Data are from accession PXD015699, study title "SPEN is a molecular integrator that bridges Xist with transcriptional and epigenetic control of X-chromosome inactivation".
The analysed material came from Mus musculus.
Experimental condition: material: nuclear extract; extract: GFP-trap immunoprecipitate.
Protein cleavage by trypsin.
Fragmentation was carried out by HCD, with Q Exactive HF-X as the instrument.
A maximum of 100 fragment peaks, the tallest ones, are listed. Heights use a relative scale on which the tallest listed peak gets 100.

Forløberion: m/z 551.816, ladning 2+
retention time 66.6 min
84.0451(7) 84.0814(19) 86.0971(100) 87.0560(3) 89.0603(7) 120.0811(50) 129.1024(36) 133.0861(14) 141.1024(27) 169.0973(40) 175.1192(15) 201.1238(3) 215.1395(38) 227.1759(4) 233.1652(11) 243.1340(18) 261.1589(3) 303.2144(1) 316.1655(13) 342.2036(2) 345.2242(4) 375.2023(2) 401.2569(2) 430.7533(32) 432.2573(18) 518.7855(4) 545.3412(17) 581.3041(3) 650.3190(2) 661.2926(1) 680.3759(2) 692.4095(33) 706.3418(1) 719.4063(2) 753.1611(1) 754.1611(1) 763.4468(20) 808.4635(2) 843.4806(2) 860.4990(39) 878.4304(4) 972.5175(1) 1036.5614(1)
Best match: LEPAFLSGLR
Confidence: secure, 99%
PTMs: none
Calculated monoisotopic mass: 1101.6182 Da
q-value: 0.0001
From protein: Transformation/transcription domain-associated protein (Trrap, Q80YV3)
Residues: 1138-1147
Taxon: Mus musculus
Order not shown by the fragments: L1-E2, G8-L9
Explained peaks: 84.0451 imm. E-H2O; 86.0971 imm. L/I; 120.0811 imm. F; 141.1024 internal-PA-CO; 169.0973 internal-PA; 175.1192 y1; 201.1238 internal-LS; 215.1395 a2; 233.1652 internal-FL-CO; 243.1340 b2; 261.1589 internal-FL; 316.1655 internal-PAF; 345.2242 y3; 430.7533 y8 2+; 432.2573 y4; 545.3412 y5; 692.4095 y6; 763.4468 y7; 843.4806 y8-NH3; 860.4990 y8; 972.5175 y9-NH3